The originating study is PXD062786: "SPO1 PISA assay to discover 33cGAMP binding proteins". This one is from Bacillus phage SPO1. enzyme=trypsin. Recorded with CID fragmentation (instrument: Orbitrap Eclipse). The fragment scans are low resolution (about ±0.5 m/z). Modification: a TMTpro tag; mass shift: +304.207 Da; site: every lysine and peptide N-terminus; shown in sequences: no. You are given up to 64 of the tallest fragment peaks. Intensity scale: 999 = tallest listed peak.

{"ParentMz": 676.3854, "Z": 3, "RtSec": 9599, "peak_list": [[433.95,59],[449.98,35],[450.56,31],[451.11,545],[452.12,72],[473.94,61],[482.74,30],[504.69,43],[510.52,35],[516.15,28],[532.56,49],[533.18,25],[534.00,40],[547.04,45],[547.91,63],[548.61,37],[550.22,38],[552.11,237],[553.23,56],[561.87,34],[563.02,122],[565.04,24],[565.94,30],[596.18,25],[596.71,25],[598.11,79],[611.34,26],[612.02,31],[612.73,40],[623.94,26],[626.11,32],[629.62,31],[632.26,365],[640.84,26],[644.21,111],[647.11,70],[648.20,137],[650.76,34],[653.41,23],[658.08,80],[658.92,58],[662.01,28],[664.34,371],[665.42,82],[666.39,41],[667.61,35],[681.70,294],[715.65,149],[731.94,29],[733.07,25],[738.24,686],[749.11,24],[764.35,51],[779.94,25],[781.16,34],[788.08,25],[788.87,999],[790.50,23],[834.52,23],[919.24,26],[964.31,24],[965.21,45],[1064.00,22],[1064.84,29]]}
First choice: DTDLSEVQAVLTK 0.99
Modifications: only the fixed ones; Formula: C76[13C]14H153N17[15N]4O30; Calculated mass: 2026.1443 Da; Share of listed intensity explained: 58%; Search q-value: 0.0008; Residues whose order the peaks leave open: D1-E6, V7-A9
Assigned peaks: [(451.11, "y(1)"), (552.11, "y(2)"), (764.35, "y(4)"), (965.21, "b(6)"), (632.26, "b(9)(2+)"), (681.70, "b(10)(2+)"), (738.24, "b(11)(2+)"), (788.87, "b(12)(2+)"), (648.20, "y(3)-17"), (452.12, "y(1) M+1"), (553.23, "y(2) M+1")]